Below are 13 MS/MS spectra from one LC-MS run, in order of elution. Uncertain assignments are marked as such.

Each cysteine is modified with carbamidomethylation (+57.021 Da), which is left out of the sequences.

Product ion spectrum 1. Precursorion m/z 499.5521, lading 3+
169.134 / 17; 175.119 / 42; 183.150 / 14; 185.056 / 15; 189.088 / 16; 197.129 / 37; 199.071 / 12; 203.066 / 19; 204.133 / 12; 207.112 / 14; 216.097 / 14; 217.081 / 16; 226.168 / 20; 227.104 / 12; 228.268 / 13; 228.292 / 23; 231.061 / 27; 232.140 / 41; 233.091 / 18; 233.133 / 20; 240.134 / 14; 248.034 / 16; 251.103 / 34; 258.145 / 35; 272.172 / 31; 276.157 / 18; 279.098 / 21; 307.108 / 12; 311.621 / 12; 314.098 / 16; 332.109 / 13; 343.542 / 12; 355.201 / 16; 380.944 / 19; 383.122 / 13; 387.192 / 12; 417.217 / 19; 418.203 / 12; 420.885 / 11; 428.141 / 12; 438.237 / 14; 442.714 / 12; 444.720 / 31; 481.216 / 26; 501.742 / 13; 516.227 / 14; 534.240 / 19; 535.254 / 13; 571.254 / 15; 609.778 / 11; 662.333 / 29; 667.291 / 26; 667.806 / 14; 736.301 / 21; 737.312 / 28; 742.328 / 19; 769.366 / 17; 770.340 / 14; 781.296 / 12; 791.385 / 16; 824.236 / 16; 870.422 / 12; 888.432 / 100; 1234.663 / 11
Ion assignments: 276.16: y2; 534.24: y4; 662.33: y5; 791.39: y6; 888.43: y7; 444.72: y7 2+; 501.74: y8 2+; 609.78: y10 2+; 667.29: y11 2+; 279.10: b2; 258.15: y2-H2O; 387.19: y3-H2O; 516.23: y4-H2O; 870.42: y7-H2O; 251.10: a2; 314.10: DDT-H2O internal; 332.11: DDT internal; 355.20: PEK internal; 742.33: PEKEEE internal
Candidate sequences: {"YDDTNPEKEEEK": 0.99}
Bond coverage: 8 of 11 | From protein: Probable glutamine--tRNA ligase (A0A8R2R210) | Precursor neutral mass: 1495.634 Da

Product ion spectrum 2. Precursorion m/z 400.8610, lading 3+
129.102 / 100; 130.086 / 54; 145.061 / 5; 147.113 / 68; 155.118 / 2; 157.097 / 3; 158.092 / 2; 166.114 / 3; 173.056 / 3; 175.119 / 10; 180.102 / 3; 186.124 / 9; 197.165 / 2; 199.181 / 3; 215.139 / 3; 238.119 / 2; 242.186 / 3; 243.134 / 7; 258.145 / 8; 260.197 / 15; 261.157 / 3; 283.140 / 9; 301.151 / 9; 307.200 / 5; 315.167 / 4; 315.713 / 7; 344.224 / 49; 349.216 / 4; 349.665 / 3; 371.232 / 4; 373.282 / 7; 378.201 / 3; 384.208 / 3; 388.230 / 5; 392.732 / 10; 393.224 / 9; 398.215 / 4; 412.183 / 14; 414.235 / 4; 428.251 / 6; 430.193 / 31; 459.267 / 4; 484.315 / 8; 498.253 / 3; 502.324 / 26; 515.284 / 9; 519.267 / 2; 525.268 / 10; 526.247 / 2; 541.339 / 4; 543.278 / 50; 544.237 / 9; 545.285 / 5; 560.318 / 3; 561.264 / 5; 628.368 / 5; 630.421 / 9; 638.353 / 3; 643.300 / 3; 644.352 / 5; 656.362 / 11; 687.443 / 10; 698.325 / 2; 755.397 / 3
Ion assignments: 147.11: y1; 261.16: y3; 561.26: y7; 698.33: y8; 349.67: y8 2+; 129.10: y1-H2O; 130.09: y1-NH3; 186.12: y2-H2O; 301.15: y4-NH3
Candidate sequences: {"LM[+15.9949]ELHGEGGGGK": 0.90}
Bond coverage: 4 of 11 | From protein: Small ribosomal subunit protein eS1 (Q64FN2) | Precursor neutral mass: 1199.561 Da
Probable co-eluting peptide: REEEVTAAAAR (3+), giving 175.12: y1; 388.23: y4; 459.27: y5; 544.24: b4; 560.32: y6

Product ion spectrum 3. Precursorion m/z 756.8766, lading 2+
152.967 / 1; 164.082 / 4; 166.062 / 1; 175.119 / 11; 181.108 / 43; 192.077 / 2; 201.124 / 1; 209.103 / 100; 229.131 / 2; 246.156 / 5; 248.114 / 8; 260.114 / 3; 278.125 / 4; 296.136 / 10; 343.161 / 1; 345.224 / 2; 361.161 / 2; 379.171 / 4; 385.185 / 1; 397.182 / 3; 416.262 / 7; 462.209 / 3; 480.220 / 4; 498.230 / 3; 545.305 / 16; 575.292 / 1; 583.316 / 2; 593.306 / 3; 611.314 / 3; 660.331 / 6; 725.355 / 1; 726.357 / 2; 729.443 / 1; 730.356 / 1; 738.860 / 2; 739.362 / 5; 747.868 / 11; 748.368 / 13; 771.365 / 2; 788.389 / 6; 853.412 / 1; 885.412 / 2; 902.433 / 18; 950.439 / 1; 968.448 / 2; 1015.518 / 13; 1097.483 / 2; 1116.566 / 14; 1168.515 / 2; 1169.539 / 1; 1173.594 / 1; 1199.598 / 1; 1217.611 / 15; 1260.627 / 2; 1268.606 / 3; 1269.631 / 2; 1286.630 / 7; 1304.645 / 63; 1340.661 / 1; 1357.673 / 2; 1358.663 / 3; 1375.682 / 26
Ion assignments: 175.12: y1; 246.16: y2; 345.22: y3; 416.26: y4; 545.31: y5; 660.33: y6; 788.39: y7; 902.43: y8; 1015.52: y9; 1116.57: y10; 1217.61: y11; 1304.65: y12; 1375.68: y13; 209.10: b2; 296.14: b3; 397.18: b4; 498.23: b5; 611.31: b6; 725.36: b7; 853.41: b8; 968.45: b9; 1097.48: b10; 1168.52: b11; 229.13: y2-NH3; 771.37: y7-NH3; 885.41: y8-NH3; 1199.60: y11-H2O; 1286.63: y12-H2O; 1357.67: y13-H2O; 1358.66: y13-NH3; 278.13: b3-H2O; 379.17: b4-H2O; 480.22: b5-H2O; 593.31: b6-H2O; 950.44: b9-H2O; 181.11: a2; 583.32: a6; 747.87: precursor-H2O 2+; 748.37: precursor-H2O 2+ isotope
Candidate sequences: {"HASTTLNQDEAVAR": 0.99}
Bond coverage: 13 of 13 | From protein: 97 kDa heat shock protein (101745384, A0A8R2C6R9) | Precursor neutral mass: 1511.739 Da

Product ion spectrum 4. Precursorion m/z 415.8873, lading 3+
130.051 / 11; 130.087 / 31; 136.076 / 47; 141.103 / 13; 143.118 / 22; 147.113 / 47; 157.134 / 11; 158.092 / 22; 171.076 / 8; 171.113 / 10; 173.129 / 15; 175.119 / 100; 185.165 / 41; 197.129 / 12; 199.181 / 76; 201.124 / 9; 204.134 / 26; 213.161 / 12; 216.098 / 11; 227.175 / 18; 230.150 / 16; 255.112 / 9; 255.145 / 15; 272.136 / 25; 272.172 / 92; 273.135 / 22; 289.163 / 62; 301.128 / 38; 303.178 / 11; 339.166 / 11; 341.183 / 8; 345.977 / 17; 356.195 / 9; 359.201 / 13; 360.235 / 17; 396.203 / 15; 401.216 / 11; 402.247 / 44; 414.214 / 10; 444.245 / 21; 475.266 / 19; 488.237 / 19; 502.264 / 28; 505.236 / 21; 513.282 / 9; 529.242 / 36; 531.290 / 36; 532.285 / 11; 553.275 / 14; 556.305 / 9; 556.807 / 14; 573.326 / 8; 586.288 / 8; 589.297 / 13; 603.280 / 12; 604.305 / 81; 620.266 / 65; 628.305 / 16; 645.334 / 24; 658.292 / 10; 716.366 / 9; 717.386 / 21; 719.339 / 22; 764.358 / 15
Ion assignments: 175.12: y1; 289.16: y2; 402.25: y3; 531.29: y4; 645.33: y5; 230.15: b2; 488.24: b4; 158.09: y1-NH3; 272.14: y2-NH3; 513.28: y4-H2O; 628.31: y5-NH3; 341.18: b3-H2O
Candidate sequences: {"TKEEINELNR": 0.98}
Bond coverage: 7 of 9 | Precursor neutral mass: 1244.640 Da

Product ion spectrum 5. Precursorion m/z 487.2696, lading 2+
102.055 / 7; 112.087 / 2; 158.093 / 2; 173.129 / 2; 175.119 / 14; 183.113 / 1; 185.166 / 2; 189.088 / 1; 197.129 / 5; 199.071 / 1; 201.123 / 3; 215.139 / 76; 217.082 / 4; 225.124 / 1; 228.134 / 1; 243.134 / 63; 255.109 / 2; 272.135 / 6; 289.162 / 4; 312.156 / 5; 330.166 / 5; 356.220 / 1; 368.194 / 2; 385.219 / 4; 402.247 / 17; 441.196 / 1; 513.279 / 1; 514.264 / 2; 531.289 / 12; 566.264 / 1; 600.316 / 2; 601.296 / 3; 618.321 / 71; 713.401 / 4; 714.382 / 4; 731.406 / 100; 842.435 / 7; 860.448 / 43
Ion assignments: 175.12: y1; 289.16: y2; 402.25: y3; 531.29: y4; 618.32: y5; 731.41: y6; 860.45: y7; 243.13: b2; 356.22: b3; 158.09: y1-NH3; 272.14: y2-NH3; 385.22: y3-NH3; 513.28: y4-H2O; 514.26: y4-NH3; 600.32: y5-H2O; 601.30: y5-NH3; 713.40: y6-H2O; 714.38: y6-NH3; 842.44: y7-H2O; 225.12: b2-H2O; 215.14: a2; 173.13: IS-CO internal; 183.11: IS-H2O internal; 189.09: SE-CO internal; 199.07: SE-H2O internal; 201.12: IS internal; 217.08: SE internal; 228.13: LN internal; 312.16: EIS-H2O internal; 330.17: EIS internal; 102.06: immonium E; 112.09: immonium R-NH3
Candidate sequences: {"IEISELNR": 0.98}
Bond coverage: 7 of 7 | Precursor neutral mass: 972.525 Da

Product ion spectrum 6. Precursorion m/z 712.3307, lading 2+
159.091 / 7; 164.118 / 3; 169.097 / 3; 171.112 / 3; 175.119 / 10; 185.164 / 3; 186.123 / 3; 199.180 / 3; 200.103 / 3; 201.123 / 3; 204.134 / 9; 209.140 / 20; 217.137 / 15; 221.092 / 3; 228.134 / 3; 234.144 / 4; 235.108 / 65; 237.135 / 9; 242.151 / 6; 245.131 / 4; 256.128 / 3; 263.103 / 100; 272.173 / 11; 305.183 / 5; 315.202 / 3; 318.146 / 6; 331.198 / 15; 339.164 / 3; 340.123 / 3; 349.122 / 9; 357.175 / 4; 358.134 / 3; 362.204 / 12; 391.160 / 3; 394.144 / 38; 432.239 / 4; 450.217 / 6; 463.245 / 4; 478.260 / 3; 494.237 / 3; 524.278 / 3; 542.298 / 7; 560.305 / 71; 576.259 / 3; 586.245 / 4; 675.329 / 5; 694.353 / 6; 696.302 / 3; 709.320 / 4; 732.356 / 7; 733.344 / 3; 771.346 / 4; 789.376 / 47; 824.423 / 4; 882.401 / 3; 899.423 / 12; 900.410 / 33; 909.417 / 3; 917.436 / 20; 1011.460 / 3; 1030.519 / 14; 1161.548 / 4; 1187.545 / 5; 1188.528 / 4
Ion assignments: 204.13: y2; 305.18: y3; 362.20: y4; 560.31: y6; 675.33: y7; 732.36: y8; 789.38: y9; 917.44: y10; 1030.52: y11; 263.10: b2; 394.14: b3; 186.12: y2-H2O; 542.30: y6-H2O; 899.42: y10-H2O; 900.41: y10-NH3; 450.22: y10-H2O 2+; 235.11: a2; 217.14: MI-CO internal; 242.15: IQ internal; 245.13: MI internal; 256.13: PTG internal; 357.18: PTGT internal; 358.13: QGGD internal
Candidate sequences: {"DFMIQGGDPTGTGK": 0.99}
Bond coverage: 10 of 13 | From protein: Peptidyl-prolyl cis-trans isomerase (733108, Q1HQ20) | Precursor neutral mass: 1422.647 Da

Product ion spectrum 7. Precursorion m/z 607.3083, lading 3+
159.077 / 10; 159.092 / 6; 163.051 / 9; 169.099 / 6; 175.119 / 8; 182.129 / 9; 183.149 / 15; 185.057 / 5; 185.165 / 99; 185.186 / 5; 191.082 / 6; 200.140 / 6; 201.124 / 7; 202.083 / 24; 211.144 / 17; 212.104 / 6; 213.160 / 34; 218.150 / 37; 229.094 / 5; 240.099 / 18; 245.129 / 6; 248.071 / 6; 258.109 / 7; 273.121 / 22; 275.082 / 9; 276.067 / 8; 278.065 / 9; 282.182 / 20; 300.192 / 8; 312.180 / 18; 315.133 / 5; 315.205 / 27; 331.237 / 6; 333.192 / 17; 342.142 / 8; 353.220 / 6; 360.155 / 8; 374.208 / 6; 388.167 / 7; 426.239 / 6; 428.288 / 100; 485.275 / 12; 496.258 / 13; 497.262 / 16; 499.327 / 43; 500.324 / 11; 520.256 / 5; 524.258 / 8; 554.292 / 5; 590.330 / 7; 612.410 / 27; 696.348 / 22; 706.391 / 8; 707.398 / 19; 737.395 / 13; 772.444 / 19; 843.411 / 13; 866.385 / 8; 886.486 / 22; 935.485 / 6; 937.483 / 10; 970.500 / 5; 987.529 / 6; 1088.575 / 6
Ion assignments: 218.15: y2; 331.24: y3; 428.29: y4; 499.33: y5; 612.41: y6; 772.44: y7; 886.49: y8; 987.53: y9; 1088.58: y10; 213.16: b2; 300.19: b3; 485.28: b5; 200.14: y2-H2O; 201.12: y2-NH3; 970.50: y9-NH3; 282.18: b3-H2O; 554.29: b6-H2O; 185.17: a2; 159.08: AS internal; 169.10: AP internal; 183.15: PL-CO internal; 202.08: SN internal; 211.14: PL internal; 248.07: SC internal; 273.12: SNA internal; 275.08: NC internal; 353.22: APLA internal; 360.16: SNAS internal; 388.17: NCL internal
Candidate sequences: {"VISNASCTTNCLAPLAK": 0.99}
Bond coverage: 12 of 16 | Precursor neutral mass: 1818.903 Da

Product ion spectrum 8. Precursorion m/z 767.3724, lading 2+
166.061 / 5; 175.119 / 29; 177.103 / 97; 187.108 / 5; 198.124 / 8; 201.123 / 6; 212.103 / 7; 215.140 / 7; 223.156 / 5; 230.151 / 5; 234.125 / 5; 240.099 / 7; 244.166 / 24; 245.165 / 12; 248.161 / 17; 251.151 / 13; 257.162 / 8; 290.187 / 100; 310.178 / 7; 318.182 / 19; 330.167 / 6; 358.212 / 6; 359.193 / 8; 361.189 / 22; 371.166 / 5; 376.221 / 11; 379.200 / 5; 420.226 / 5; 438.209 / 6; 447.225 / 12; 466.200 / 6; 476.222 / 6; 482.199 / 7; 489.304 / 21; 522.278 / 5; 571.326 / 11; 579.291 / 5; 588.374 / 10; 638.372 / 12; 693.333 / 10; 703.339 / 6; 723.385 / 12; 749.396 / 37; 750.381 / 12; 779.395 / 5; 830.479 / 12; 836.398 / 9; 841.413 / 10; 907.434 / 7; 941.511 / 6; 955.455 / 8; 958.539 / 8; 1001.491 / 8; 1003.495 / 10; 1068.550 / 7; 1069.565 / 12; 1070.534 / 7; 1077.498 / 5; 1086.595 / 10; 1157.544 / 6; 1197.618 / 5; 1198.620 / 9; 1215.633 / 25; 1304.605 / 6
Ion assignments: 244.17: y2; 836.40: y7; 907.43: y8; 1157.54: y10; 1304.61: y11; 703.34: y12 2+; 230.15: b2; 447.23: b4-NH3
Candidate sequences: {"KTFSYAGFEMQPK": 0.70}
Precursor neutral mass: 1532.730 Da

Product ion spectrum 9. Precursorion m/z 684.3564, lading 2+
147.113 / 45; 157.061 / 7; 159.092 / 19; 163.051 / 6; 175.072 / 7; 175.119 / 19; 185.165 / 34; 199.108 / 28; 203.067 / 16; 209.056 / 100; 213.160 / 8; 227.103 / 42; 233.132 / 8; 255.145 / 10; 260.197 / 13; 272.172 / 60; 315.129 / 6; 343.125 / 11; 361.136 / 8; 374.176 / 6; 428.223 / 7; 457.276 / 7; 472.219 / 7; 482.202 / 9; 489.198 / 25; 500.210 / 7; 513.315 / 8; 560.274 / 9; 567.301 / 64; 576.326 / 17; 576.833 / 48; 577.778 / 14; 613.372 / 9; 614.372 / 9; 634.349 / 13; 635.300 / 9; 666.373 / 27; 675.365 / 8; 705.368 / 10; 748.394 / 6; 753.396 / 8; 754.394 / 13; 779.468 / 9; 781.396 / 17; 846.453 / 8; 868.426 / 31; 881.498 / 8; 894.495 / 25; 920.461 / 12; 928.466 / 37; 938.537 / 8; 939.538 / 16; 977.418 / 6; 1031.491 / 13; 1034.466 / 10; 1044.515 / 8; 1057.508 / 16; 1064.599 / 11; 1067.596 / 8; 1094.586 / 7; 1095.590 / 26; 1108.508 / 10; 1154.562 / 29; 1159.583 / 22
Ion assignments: 147.11: y1; 260.20: y2; 779.47: y6; 894.50: y7; 1064.60: y9; 203.07: b2; 361.14: b4; 1108.51: b10; 343.13: b4-H2O; 977.42: b9-H2O; 175.07: a2
Candidate sequences: {"SDTGIDYDKLIK": 0.90}
Bond coverage: 7 of 11 | From protein: Tryptophan--tRNA ligase, cytoplasmic (A0A8R1WEP8) | Precursor neutral mass: 1366.698 Da
Probable co-eluting peptide: VIPEFDVPGHTR (2+), giving 175.12: y1; 213.16: b2; 567.30: y5; 666.37: y6; 781.40: y7; 928.47: y8; 1057.51: y9; 1154.56: y10

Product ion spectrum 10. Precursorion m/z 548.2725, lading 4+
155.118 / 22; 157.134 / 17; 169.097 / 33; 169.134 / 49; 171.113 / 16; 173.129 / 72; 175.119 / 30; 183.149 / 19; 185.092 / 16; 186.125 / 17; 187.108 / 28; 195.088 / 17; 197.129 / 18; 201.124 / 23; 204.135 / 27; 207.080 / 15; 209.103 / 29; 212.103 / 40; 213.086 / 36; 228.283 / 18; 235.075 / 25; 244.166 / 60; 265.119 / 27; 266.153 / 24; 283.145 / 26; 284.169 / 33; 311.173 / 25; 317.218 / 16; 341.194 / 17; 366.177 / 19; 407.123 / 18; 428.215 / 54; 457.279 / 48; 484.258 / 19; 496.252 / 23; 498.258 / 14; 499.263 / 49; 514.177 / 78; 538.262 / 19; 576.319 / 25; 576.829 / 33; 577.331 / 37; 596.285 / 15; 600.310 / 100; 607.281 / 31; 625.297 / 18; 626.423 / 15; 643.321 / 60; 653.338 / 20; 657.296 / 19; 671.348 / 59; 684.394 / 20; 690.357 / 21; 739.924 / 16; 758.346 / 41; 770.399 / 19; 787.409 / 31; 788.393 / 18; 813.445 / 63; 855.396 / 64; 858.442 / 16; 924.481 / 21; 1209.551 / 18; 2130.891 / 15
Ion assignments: 284.17: y2; 341.19: y3; 499.26: y5; 600.31: y6; 671.35: y7; 235.08: b2; 407.12: b4; 1209.55: b11; 653.34: y7-H2O; 770.40: y15-NH3 2+; 207.08: a2; 311.17: PNV internal; 366.18: HID internal
Candidate sequences: {"M[+15.9949]SGDLNPLHIDPNVATASGHK": 0.90}
Bond coverage: 8 of 20 | From protein: Peroxisomal multifunctional enzyme type 2 (101745499, A0A8R2AN00) | Precursor neutral mass: 2189.061 Da

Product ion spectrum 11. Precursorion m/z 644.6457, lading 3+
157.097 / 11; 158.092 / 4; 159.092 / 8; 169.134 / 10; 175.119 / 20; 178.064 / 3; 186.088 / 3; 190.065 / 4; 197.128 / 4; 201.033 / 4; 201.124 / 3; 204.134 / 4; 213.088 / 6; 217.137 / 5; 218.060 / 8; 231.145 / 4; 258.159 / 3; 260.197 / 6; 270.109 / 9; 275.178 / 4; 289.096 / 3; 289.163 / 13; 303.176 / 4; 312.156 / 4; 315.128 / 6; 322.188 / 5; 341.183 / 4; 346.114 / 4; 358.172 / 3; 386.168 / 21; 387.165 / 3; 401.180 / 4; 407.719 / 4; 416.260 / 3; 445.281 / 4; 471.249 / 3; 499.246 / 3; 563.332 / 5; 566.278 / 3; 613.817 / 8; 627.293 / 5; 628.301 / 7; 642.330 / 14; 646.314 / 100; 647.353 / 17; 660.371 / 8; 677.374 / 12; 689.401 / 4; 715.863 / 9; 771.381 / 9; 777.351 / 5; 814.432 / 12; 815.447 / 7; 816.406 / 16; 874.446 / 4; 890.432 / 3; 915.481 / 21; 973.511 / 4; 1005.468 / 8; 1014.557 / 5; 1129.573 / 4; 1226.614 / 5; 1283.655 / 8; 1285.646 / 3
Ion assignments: 175.12: y1; 303.18: y2; 416.26: y3; 563.33: y4; 677.37: y5; 814.43: y6; 407.72: y6 2+; 915.48: y7; 1014.56: y8; 1129.57: y9; 1226.61: y10; 613.82: y10 2+; 1283.66: y11; 642.33: y11 2+; 715.86: y12 2+; 157.10: b2; 158.09: y1-NH3; 771.38: y13-NH3 2+; 270.11: GPD internal; 312.16: PDV internal
Candidate sequences: {"GVGCQFGPDVTHNFLQR": 0.99}
Bond coverage: 13 of 16 | From protein: protein-serine/threonine phosphatase (101745024, A0A8R2CAB1) | Precursor neutral mass: 1930.915 Da

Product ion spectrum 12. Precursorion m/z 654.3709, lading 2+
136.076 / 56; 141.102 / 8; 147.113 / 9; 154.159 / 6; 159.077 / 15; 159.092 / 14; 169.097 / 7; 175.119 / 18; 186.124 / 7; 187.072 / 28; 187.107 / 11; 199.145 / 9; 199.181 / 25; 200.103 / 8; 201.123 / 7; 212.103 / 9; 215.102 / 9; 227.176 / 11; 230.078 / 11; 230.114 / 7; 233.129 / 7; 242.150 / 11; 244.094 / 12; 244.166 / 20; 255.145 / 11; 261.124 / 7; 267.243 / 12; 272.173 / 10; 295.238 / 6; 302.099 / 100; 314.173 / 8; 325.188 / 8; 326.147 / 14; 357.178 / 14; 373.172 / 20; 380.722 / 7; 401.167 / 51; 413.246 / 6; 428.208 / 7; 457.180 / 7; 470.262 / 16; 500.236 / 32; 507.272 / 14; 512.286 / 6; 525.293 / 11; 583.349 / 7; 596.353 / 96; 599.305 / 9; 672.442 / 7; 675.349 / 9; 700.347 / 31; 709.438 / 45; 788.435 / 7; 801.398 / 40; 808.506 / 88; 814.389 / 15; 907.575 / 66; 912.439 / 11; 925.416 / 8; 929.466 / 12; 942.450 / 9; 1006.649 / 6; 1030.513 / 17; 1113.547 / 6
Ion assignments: 175.12: y1; 272.17: y2; 596.35: y6; 709.44: y7; 808.51: y8; 907.58: y9; 1006.65: y10; 187.07: b2; 302.10: b3; 401.17: b4; 500.24: b5; 599.31: b6; 255.15: y2-NH3; 159.08: a2; 373.17: a4; 141.10: PA-CO internal; 169.10: PA internal; 187.11: DV-CO internal; 199.15: VV internal; 215.10: DV internal; 314.17: DVV internal; 325.19: PAGV internal
Candidate sequences: {"DADVVVIPAGVPR": 0.99}
Bond coverage: 8 of 12 | From protein: Malate dehydrogenase (A0A8R2AS55) | Precursor neutral mass: 1306.727 Da

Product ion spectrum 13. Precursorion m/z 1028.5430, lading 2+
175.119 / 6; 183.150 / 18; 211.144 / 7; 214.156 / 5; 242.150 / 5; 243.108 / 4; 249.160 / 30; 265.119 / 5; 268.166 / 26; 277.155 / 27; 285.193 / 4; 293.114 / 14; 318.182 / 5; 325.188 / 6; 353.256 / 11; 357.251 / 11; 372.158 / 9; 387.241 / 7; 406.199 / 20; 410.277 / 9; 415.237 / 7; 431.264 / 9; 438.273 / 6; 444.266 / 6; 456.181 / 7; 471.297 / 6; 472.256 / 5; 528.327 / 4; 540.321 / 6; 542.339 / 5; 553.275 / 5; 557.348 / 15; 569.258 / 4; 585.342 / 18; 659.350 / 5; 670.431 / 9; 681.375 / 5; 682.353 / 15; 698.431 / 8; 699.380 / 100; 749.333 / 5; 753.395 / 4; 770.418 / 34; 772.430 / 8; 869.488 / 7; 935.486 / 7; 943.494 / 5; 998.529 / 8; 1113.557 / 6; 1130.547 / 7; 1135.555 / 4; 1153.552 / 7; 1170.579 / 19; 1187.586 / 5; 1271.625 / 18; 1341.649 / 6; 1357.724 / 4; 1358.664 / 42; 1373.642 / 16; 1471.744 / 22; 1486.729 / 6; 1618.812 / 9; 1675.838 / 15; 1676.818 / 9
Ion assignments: 431.26: y4; 699.38: y7; 770.42: y8; 869.49: y9; 998.53: y10; 1113.56: y11; 1170.58: y12; 1271.63: y13; 1358.66: y14; 1471.74: y15; 1618.81: y16; 1675.84: y17; 943.49: y19 2+; 268.17: b3; 438.27: b5; 585.34: b6; 698.43: b7; 1187.59: b12; 682.35: y7-NH3; 753.40: y8-NH3; 1153.55: y12-NH3; 410.28: a5; 557.35: a6; 670.43: a7; 183.15: PL-CO internal; 211.14: PL internal; 318.18: LGF internal; 325.19: GPLG internal; 415.24: PLGF internal; 553.28: PGNNGL internal
Candidate sequences: {"LGPLGFLSTGDEVAPGNNGLK": 0.99}
Bond coverage: 14 of 20 | From protein: Carboxylic ester hydrolase (Bmcce-7, E1CGA6) | Precursor neutral mass: 2055.071 Da

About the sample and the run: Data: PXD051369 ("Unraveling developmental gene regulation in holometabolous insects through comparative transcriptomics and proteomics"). organism=Bombyx mori. The protein sample was treated with trypsin for digestion. Spectra were acquired by HCD fragmentation; the instrument was Orbitrap Exploris 480.